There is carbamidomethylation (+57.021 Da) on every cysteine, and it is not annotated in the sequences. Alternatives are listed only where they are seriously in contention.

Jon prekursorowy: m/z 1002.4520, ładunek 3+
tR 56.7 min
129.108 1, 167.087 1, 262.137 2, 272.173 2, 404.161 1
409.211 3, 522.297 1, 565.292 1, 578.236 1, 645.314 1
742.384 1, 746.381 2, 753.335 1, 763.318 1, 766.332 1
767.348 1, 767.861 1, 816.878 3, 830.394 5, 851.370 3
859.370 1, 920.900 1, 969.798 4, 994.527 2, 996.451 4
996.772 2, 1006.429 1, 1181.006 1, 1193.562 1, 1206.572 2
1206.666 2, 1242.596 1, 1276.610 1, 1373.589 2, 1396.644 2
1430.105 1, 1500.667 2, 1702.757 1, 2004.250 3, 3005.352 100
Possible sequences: {"GLTGTSKDEFESSGHVS[Phospho]PDNSSALLFDK": "90%"}
Modifications: phosphorylation on S17
Formula: C125H194N33O51P
Calculated mass: 3004.3339 Da
Error: +0.1 ppm
Stretches of unproven order: G1-K7, D8-E11, S12-G14, S17-D19, N20-L24
Explained peaks:
262.137,y2
409.211,y3
522.297,y4
742.384,b8-H2O
767.348,b15^2+
816.878,b16^2+
920.900,y17^2+
969.798,precursor-H3PO4^3+
994.527,y9
996.451,precursor-H2O^3+
996.772,precursor-NH3^3+
1006.429,b19^2+
1181.006,y21^2+
1193.562,b24-H3PO4^2+
1373.589,y12
1396.644,b14
1430.105,b27^2+
3005.352,precursor

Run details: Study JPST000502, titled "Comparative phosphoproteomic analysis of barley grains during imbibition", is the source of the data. The sample: organism: Hordeum vulgare; strain: Golden Promise; material: embryo; extract: phosphopeptide enrichment (HAMMOC, titania). Protein digestion was performed with trypsin. Which instrument? TripleTOF 5600.